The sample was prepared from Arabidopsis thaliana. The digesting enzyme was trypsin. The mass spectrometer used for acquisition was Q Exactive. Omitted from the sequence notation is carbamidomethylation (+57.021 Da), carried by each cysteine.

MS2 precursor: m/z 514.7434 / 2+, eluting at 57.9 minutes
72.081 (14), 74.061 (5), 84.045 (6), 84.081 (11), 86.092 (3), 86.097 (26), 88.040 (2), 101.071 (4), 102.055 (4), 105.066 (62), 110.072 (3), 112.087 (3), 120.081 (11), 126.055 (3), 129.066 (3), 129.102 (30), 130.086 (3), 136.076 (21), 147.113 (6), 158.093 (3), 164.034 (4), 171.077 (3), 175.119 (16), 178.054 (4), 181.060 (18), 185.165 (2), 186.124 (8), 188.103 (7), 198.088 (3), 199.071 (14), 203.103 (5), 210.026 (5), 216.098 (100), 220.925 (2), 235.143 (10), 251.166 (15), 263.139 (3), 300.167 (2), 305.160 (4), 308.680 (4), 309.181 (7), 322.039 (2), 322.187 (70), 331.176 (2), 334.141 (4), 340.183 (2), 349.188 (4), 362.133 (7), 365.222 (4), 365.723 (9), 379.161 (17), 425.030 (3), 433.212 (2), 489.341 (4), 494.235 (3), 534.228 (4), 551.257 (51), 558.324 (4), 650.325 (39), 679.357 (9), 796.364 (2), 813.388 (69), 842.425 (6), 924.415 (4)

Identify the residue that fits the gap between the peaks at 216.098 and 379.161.
Here the gap is 163.063, a match for tyrosine (Y) with its residue mass of 163.063.

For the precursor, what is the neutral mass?
1027.472 Da, from (m/z − 1.00728) × 2.

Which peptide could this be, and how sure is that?
1) SQYVGGDFR (99%)

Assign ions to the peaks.
* 216.098 = b(2)
* 322.187 = y(2)
* 813.388 = y(7)
* 551.257 = y(5)
* 650.325 = y(6)
* 136.076 = immonium Y
* 379.161 = b(3)
* 175.119 = y(1)
* 199.071 = b(2)-NH3
* 72.081 = immonium V
* 120.081 = immonium F
* 235.143 = internal YV-CO
* 188.103 = a(2)
* 362.133 = b(3)-NH3
* 84.045 = immonium Q-NH3
* 101.071 = immonium Q
* 924.415 = y(8)-NH3
* 534.228 = y(5)-NH3
* 305.160 = y(2)-NH3
* 112.087 = immonium R-NH3
* 494.235 = y(4)
* 263.139 = internal YV
* 198.088 = b(2)-H2O
* 158.093 = y(1)-NH3
* 796.364 = y(7)-NH3
* 88.040 = immonium D